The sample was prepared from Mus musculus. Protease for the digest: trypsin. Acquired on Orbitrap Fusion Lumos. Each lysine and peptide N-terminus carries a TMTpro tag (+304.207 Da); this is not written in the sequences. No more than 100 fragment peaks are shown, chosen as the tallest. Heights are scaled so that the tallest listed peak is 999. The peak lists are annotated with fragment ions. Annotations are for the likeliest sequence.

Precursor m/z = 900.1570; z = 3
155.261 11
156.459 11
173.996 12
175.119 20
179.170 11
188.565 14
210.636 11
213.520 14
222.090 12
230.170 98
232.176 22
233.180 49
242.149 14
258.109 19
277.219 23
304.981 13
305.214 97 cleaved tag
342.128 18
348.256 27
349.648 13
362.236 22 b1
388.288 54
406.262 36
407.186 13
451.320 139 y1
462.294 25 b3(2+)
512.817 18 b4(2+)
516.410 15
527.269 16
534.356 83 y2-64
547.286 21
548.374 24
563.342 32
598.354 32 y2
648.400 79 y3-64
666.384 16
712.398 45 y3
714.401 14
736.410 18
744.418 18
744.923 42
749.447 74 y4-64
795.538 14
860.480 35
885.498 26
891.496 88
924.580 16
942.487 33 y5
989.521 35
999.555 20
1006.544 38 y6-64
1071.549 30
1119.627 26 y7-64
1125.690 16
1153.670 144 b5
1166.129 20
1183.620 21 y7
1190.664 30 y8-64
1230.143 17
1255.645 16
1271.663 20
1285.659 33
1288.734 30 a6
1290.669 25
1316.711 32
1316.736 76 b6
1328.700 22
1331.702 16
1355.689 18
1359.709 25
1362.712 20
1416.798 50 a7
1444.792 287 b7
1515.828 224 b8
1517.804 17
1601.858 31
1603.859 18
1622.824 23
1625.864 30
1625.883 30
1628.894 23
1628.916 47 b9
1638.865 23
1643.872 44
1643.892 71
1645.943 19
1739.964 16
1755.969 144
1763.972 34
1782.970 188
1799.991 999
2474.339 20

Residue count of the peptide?
15 residues.

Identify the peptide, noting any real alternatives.
1. GKETEYQALQETNM(ox)K | 99%